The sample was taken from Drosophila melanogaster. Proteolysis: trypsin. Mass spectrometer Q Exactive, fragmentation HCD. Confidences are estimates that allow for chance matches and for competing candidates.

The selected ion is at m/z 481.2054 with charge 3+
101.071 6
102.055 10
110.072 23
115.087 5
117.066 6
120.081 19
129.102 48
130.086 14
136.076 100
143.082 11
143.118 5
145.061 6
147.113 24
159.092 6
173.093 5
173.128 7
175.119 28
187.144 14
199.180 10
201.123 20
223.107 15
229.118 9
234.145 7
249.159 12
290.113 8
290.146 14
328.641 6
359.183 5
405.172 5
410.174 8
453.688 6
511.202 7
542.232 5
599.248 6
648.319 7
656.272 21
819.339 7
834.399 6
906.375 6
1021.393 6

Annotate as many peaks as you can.
136.076 immonium Y; 175.119 y1; 110.072 immonium H; 656.272 y6; 201.123 internal-ID-CO; 290.146 y2; 229.118 internal-ID; 410.174 y7++; 290.113 b3-H2O; 819.339 y7; 511.202 y9++; 906.375 y8; 453.688 y8++; 117.066 a2; 599.248 y5; 145.061 b2; 1021.393 y9; 328.641 y6++; 405.172 y3; 542.232 y4

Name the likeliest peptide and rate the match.
GSYIDSYGGHN[Deamidated]DR (near certain, 99%)

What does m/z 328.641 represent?
The ion at m/z 328.641 is y6++, corresponding to the last 6 residues (GGHNDR), charge 2+.